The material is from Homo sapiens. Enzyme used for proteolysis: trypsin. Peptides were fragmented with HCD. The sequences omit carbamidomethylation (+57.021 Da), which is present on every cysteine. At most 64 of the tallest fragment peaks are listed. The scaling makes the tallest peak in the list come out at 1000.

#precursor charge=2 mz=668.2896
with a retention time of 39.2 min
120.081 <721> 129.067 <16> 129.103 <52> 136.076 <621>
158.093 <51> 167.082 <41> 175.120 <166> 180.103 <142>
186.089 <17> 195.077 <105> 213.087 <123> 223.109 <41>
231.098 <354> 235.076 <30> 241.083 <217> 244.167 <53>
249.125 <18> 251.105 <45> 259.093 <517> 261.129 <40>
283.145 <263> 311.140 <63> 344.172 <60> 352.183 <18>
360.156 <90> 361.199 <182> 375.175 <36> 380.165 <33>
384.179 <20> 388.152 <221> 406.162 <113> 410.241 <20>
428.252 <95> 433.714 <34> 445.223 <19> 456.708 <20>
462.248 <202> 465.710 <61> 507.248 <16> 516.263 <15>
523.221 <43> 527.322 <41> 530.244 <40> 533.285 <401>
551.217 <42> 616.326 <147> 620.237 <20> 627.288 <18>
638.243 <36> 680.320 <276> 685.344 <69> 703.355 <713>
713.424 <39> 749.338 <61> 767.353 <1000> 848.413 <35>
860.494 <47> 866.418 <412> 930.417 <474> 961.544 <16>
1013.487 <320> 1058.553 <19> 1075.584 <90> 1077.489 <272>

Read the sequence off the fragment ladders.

The precursor, m/z 668.2896 with charge state 2+, has neutral mass 1334.565 Da.

y ions: C-terminus first, starting mass water plus a proton (19.018):
y1 175.120: +156.102 = R
y2 361.199: +186.079 = W
y3 462.248: +101.049 = T
y4 533.285: +71.037 = A
y5 680.320: +147.035 = M(+15.99)
y6 767.353: +87.033 = S
y7 930.417: +163.064 = Y
y8 1077.489: +147.072 = F
Difference between MH+ and the last y ion: 258.08 = maybe E + E

Take a proton (1.007) as the start and read the b series from the N-terminus:
b2 259.093: +258.086 = maybe E + E
b3 406.162: +147.069 = F

That gives [258.086 Da]FYSM[Oxidation]ATWR; these steps do not settle the rest.

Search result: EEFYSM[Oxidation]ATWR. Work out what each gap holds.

258.086 = EE (calculated 258.085)
The peptide's calculated mass is 1334.560 Da.

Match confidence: 0.99
What each peak is:
- imm F, 120.08
- imm Y, 136.08
- y1-NH3, 158.09
- y1, 175.12
- internal YS-CO, 223.11
- a2, 231.10
- internal SM[Oxidation], 235.08
- b2-H2O, 241.08
- internal YS, 251.11
- b2, 259.09
- internal FY-CO, 283.15
- internal FY, 311.14
- y2-NH3, 344.17
- y6-CH4SO++, 352.18
- y2, 361.20
- y6-H2O++, 375.18
- y6++, 384.18
- b3-H2O, 388.15
- b3, 406.16
- y7-CH4SO++, 433.71
- y3-NH3, 445.22
- y7-H2O++, 456.71
- y3, 462.25
- y7++, 465.71
- y4-NH3, 516.26
- y8-H2O++, 530.24
- y4, 533.29
- b4-H2O, 551.22
- y5-CH4SO, 616.33
- b5-H2O, 638.24
- y5, 680.32
- y6-CH4SO, 703.36
- y6-H2O, 749.34
- y6, 767.35
- y7-CH4SO, 866.42
- y7, 930.42
- y8-CH4SO, 1013.49
- y8, 1077.49